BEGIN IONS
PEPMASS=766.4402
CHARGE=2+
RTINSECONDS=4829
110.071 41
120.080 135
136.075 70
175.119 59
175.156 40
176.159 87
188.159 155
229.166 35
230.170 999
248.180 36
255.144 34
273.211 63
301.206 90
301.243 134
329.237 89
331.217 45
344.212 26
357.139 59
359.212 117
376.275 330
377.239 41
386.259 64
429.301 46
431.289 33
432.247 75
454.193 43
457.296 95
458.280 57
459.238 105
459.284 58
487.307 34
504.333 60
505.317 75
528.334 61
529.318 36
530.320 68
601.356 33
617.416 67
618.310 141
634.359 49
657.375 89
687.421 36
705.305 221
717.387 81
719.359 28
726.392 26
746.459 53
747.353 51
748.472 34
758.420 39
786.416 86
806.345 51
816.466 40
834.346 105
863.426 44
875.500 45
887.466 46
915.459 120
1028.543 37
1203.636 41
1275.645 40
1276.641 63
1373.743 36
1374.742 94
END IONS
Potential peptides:
  [+229.1629]-VGAAEEELQK[+229.1629] (99%)
Modifications: a TMT 6/10/11-plex tag on the N-terminus and a TMT 6/10/11-plex tag on K10 | Monoisotopic mass: 1530.8659 Da | Error: -0.0 ppm | Backbone bonds with an ion: 9 of 9 | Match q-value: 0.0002 | From protein: Ribosome-binding protein 1 (RRBP1, Q9P2E9) | Protein's organism: Homo sapiens | Precursor neutral mass: 1530.866 Da
Assignments: y1 at 376.275, y2 at 504.333, y3 at 617.416, y4 at 746.459, y5 at 875.500, y9 at 1203.636, b1 at 329.237, b2 at 386.259, b3 at 457.296, b4 at 528.334, b5 at 657.375, b6 at 786.416, b7 at 915.459, b8 at 1028.543, y2-NH3 at 487.307, a1 at 301.243, a3 at 429.301, a6 at 758.420, a7 at 887.466, intact tag at 230.170

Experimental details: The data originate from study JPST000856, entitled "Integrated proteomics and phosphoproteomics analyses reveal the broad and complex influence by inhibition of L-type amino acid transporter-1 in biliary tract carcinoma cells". Sample from Homo sapiens. Protein cleavage by trypsin. Instrument | Q Exactive.